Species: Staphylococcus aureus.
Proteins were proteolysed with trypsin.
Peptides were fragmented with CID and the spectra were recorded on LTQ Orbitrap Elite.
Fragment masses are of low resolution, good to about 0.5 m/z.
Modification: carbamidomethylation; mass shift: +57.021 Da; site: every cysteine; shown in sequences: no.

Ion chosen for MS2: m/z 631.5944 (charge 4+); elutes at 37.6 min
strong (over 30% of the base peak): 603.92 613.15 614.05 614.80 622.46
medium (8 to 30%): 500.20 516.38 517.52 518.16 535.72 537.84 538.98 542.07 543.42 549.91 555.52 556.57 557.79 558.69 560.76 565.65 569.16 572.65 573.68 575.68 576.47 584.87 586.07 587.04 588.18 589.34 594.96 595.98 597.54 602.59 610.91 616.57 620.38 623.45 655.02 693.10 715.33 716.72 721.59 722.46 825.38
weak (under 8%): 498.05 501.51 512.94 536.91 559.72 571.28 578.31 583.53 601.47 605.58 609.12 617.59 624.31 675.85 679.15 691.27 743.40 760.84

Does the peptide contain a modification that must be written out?
Yes, cyclisation to pyroglutamate on the N-terminus.

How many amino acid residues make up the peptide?
Peptide length = 23 residues.

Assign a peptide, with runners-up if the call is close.
[Gln->pyro-Glu]-QLHGKQLSYNNIKDADATLALVK - 0.90

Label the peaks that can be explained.
y5 (543.42); y7 (715.33); y14^2 (743.40); b16^3 (603.92)